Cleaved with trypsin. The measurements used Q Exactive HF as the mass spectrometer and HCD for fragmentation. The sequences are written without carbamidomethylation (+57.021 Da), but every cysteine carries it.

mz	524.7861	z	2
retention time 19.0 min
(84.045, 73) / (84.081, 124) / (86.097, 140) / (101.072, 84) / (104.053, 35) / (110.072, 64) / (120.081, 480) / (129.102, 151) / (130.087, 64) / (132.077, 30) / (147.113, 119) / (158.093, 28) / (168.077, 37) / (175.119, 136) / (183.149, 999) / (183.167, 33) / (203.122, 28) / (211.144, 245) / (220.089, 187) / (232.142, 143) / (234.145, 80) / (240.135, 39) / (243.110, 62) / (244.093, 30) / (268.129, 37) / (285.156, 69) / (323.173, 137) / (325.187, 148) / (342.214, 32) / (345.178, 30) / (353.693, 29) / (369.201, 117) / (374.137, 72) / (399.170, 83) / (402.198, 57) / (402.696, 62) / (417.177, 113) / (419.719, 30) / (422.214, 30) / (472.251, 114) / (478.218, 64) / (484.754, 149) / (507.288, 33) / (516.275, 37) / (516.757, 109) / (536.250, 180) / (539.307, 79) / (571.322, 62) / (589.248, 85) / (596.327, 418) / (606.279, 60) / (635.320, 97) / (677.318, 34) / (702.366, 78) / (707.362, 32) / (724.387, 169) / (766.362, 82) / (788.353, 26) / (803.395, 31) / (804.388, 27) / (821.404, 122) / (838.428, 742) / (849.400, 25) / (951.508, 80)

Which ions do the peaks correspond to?
84.05 → Imm-Q-17
86.10 → Imm-L/I
101.07 → Imm-Q
110.07 → Imm-H
158.09 → y1-17
175.12 → y1
183.15 → a2
211.14 → b2
232.14 → y2
243.11 → int. NQ
325.19 → b3
369.20 → y3
419.72 → y8^2
516.28 → parent-17^2
539.31 → y5
596.33 → y6
707.36 → y7-17
724.39 → y7
821.40 → y8-17
838.43 → y8
951.51 → y9

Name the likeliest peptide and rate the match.
PINQGGIHGR
Confidence: 0.99
Close rivals: none close

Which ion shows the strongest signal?
m/z 183.149 represents a2, namely the first 2 residues (PI), charge 1+, minus CO.

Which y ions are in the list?
y1, y2, y3, y5, y6, y7, y8 and y9.

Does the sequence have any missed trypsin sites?
None were missed.

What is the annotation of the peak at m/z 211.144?
The peak at m/z 211.144 is the ion b2, which here means the first 2 residues (PI), charge 1+.